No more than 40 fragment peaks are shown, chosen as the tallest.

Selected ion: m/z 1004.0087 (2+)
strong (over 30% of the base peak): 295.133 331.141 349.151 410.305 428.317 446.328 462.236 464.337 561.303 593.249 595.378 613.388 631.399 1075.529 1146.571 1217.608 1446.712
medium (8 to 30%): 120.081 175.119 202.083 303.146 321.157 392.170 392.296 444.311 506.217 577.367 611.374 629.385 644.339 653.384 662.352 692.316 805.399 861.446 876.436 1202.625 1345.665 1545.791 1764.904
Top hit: (carb)-GTFLVTQAAAQALVSNGC(cam)R - 99%
PTMs: carbamylation on the N-terminus and carbamidomethylation on C18
Calculated mass: 2006.0004 Da
Error: +1.2 ppm
Bond coverage: 15 of 18
Precursor neutral mass: 2006.003 Da
Matched peaks: [(120.081, "Imm-F"), (175.119, "y1"), (202.083, "b2"), (321.157, "a3"), (331.141, "b3-H2O"), (349.151, "b3"), (392.170, "y3"), (462.236, "b4"), (506.217, "y4"), (561.303, "b5"), (593.249, "y5"), (644.339, "b6-H2O"), (662.352, "b6"), (692.316, "y6"), (805.399, "y7"), (861.446, "b8"), (876.436, "y8"), (1075.529, "y10"), (1146.571, "y11"), (1202.625, "b12"), (1217.608, "y12"), (1345.665, "y13"), (1446.712, "y14"), (1545.791, "y15")]

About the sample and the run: The sample was prepared from Homo sapiens. Proteins were proteolysed with trypsin. MS/MS fragmentation: HCD.